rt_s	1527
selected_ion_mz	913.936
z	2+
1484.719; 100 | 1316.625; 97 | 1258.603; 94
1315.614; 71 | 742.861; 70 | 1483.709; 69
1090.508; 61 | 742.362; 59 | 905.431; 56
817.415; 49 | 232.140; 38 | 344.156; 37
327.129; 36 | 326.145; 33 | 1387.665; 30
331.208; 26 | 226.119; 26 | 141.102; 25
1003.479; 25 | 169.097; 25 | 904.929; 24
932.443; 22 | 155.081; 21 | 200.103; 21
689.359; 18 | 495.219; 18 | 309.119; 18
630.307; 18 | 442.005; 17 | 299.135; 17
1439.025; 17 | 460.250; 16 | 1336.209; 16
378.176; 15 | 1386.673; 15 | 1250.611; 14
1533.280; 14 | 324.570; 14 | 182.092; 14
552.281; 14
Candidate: QAGSPAGPASADQTQEVGR (99%)
Molecular formula: C73H119N25O30; Explained intensity: 85%; Backbone bonds with an ion: 13 of 18; Protein match: Serine/threonine-protein kinase MRCK alpha (CDC42BPA, A0A671WHU1); Position in protein: 674-692; Neutral mass: 1825.857 Da; Order not shown by the fragments: Q1-A2, G3-S4, P8-A9, T14-Q15, G18-R19
Fragment assignments: 141.102 (int. PA-CO) | 155.081 (int. GP) | 169.097 (int. PA) | 182.092 (b2-H2O) | 200.103 (b2) | 226.119 (int. PAG) | 232.140 (y2) | 326.145 (b4-H2O) | 327.129 (b4-NH3) | 331.208 (y3) | 344.156 (b4) | 460.250 (y4) | 495.219 (b6-NH3) | 689.359 (y6) | 742.362 (y15++) | 742.861 (y15++ M+1) | 817.415 (y7) | 904.929 (precursor-H2O++) | 905.431 (precursor-NH3++) | 932.443 (y8) | 1003.479 (y9) | 1090.508 (y10) | 1258.603 (y12) | 1315.614 (y13) | 1316.625 (y13 M+1) | 1386.673 (y14) | 1483.709 (y15) | 1484.719 (y15 M+1)

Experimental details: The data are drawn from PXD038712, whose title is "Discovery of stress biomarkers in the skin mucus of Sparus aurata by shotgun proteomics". Organism(s): Sparus aurata. Sample conditions: material: skin mucus; treatment: hypoxia. enzyme=trypsin. Data were collected on Q Exactive.